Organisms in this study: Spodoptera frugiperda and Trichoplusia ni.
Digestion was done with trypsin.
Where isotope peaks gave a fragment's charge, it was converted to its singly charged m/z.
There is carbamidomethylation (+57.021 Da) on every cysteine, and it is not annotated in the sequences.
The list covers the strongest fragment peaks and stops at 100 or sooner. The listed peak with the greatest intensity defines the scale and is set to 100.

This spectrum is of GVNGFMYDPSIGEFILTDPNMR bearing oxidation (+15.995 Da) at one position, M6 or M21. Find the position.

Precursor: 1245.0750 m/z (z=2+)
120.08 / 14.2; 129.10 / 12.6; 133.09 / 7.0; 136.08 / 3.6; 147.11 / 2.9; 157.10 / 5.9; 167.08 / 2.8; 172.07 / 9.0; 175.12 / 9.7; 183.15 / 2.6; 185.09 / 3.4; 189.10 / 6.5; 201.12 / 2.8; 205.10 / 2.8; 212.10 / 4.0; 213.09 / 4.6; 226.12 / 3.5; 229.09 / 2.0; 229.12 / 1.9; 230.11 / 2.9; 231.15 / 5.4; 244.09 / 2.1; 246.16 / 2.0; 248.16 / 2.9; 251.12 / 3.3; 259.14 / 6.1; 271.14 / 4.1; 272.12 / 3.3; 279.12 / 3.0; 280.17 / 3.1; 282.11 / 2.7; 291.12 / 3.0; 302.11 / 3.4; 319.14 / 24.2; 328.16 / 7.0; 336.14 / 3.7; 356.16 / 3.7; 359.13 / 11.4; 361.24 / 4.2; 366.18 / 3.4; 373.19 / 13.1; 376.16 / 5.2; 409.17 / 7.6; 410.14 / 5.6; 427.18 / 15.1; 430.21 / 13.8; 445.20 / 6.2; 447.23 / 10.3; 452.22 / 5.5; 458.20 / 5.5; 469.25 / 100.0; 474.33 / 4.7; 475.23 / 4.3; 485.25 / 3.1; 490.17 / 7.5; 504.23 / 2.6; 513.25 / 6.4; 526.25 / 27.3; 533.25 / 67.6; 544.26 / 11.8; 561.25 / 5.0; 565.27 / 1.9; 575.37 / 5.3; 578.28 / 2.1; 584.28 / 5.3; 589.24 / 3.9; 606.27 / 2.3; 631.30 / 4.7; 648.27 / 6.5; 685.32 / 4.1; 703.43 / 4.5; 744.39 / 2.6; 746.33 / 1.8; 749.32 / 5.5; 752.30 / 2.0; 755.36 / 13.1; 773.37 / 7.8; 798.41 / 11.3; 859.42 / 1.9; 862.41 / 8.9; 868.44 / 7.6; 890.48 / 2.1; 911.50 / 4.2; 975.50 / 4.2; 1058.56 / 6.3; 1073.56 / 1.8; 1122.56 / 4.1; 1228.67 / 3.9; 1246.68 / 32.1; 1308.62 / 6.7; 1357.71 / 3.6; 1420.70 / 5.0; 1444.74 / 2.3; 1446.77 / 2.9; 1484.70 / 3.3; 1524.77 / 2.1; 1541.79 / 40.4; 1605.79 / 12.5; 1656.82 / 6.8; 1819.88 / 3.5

The fragment evidence, y4 at 533.25, y7 at 862.41 and y14 at 1605.79, agrees with M21 but not with M6. The peptide is GVNGFMYDPSIGEFILTDPNM[+15.9949]R; the site is M21.

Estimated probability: 99%
Fragment annotation:
175.12 → y1
533.25 → y4
648.27 → y5
749.32 → y6
862.41 → y7
975.50 → y8
1122.56 → y9
1308.62 → y11
1605.79 → y14
157.10 → b2
271.14 → b3
328.16 → b4
475.23 → b5
606.27 → b6
469.25 → y4-CH4SO
584.28 → y5-CH4SO
685.32 → y6-CH4SO
798.41 → y7-CH4SO
911.50 → y8-CH4SO
1058.56 → y9-CH4SO
1357.71 → y12-CH4SO
1444.74 → y13-CH4SO
1541.79 → y14-CH4SO
1656.82 → y15-CH4SO
1819.88 → y16-CH4SO
458.20 → b5-NH3
589.24 → b6-NH3
752.30 → b7-NH3
129.10 → a2
447.23 → a5
578.28 → a6
319.14 → internal NGF
336.14 → internal GFM
410.14 → internal MYD
120.08 → imm. F
136.08 → imm. Y